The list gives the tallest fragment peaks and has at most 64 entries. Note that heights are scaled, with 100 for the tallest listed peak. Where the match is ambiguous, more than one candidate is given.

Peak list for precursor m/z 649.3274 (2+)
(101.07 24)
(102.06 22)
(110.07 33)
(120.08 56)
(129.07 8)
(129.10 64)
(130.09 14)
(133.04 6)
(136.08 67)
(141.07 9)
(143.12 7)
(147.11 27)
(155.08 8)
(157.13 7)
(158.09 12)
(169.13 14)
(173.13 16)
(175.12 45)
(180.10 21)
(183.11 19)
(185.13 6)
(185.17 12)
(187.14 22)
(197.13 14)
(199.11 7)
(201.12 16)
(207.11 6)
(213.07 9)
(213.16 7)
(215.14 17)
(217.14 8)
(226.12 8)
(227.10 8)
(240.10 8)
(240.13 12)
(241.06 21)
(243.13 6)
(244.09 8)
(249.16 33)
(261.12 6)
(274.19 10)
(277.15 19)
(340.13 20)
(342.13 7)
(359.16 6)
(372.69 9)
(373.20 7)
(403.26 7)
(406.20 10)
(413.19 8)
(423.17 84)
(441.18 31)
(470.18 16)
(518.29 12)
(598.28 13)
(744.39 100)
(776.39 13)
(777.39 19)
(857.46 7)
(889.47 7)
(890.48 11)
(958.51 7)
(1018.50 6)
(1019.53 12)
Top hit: C[+39.9949]PVTIPEDQKK
Conf.: moderate, 75%
Annotation:
147.11  y1
403.26  y3
518.29  y4
744.39  y6
372.69  y6^2
857.46  y7
958.51  y8
241.06  b2
340.13  b3
441.18  b4
129.10  y1-18
130.09  y1-17
423.17  b4-18
213.07  a2
413.19  a4
342.13  int PED
470.18  int PEDQ
598.28  int PEDQK
101.07  Imm-Q
102.06  Imm-E

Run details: Origin (species): Homo sapiens. The sample was digested using trypsin. Mass spectrometer Q Exactive, fragmentation HCD.